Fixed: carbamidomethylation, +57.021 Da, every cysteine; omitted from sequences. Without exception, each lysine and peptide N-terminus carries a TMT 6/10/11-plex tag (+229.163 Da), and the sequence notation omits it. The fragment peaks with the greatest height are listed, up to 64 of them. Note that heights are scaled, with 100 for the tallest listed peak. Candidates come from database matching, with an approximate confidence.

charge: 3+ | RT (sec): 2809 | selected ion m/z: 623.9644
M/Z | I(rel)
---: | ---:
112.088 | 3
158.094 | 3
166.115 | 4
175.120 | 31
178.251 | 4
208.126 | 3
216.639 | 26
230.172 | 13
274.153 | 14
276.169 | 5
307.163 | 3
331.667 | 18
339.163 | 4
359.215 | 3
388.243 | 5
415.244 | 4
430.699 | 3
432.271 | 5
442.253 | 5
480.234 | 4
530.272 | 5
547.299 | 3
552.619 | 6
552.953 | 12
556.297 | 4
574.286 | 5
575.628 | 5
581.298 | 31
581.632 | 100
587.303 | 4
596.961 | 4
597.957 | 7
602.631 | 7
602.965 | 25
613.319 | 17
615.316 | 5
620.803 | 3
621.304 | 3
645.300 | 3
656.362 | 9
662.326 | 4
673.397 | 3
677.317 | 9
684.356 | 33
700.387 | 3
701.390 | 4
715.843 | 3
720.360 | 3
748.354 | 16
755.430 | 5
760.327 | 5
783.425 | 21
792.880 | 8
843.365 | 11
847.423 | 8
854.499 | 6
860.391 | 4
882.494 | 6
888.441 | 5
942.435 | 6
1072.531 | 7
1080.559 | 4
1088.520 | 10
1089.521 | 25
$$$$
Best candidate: M[+15.9949]ENGAVVM[+15.9949]DDDTRR
Match confidence: 99%
Precursor mass error: +8.2 ppm
Matched intensity: 44%
Neutral mass: 1868.871 Da
Order not shown by the fragments: M1-G4, V7-D9
Peaks accounted for: b5-CH4SO 684.356, y1 175.120, y3²⁺ 216.639, b6-CH4SO 783.425, y5²⁺ 331.667, b4-CH4SO 613.319, b5 748.354, y4²⁺ 274.153, cleaved tag 230.172, b4 677.317, b6 847.423, precursor-CH4SO³⁺ 602.631, b7-CH4SO 882.494, y3 432.271, y6-NH3 760.327, b2-CH4SO 442.253, y4-NH3 530.272, y2²⁺ 166.115, y3-NH3 415.244, y5 662.326, b3-CH4SO 556.297, y7-CH4SO 860.391, y5-NH3 645.300, y1-NH3 158.094, y3-NH3²⁺ 208.126, y4 547.299, imm(R-NH3) 112.088, a5 720.360

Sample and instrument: Material from Desulfitobacterium hafniense DCB-2 was analysed. Conditions of this sample: strain: DCB-2; material: cells; extract: OFF-Gel peptide fraction; fraction: 01. Digestion enzyme: trypsin. Measured on Orbitrap Fusion Lumos (HCD).